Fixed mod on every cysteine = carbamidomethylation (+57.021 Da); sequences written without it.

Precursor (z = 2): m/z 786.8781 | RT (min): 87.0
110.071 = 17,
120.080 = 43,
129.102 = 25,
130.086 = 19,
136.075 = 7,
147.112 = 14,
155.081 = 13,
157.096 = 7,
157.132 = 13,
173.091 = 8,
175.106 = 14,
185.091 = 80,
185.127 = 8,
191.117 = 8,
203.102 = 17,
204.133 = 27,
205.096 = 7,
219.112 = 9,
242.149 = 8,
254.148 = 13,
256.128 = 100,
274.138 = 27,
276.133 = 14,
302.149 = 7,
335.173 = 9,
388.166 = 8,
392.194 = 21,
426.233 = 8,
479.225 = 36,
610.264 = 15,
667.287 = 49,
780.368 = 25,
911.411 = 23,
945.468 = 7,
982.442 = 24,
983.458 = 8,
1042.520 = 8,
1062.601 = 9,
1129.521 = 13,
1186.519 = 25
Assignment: TTALGFAMIGMSGMGK (near certain)
Formula: C67H113N17O20S3
Theoretical neutral mass: 1571.7510 Da
Mass error: -5.9 ppm
Matched intensity: 86%
Cleavages seen: 13 of 15
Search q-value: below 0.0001
Protein match: Putative Tn7-like transposition protein C (NITMOv2_0118, A0A0K2G6J0)
Residues: 138-153
Taxon: Nitrospira moscoviensis
Observed mass: 1571.742 Da
Fragment assignments:
* 120.080 = immonium F
* 129.102 = y1-H2O
* 130.086 = y1-NH3
* 147.112 = y1
* 155.081 = int(TA-H2O)
* 157.132 = int(AL-CO)
* 173.091 = int(TA)
* 175.106 = a2
* 185.091 = b2-H2O
* 185.127 = int(AL)
* 191.117 = int(FA-CO)
* 203.102 = b2
* 204.133 = y2
* 205.096 = int(GF)
* 219.112 = int(FA)
* 242.149 = int(ALG)
* 256.128 = b3-H2O
* 274.138 = b3
* 276.133 = int(GFA)
* 302.149 = int(MIG)
* 335.173 = y3
* 392.194 = y4
* 426.233 = b5-H2O
* 479.225 = y5
* 610.264 = y6
* 667.287 = y7
* 780.368 = y8
* 911.411 = y9
* 982.442 = y10
* 1129.521 = y11

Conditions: Sample from Nitrospira moscoviensis. Conditions of this sample: run type: fraction series; strain: M-1; genome: NZ_CP011801.1; material: cells; medium: NOB mineral salts medium with nitrite; setting: membrane bioreactor, steady state; extract: soluble protein fraction, high pH reversed-phase fractionated; fraction: high pH fraction 8. Digested with trypsin. Source instrument: Q Exactive.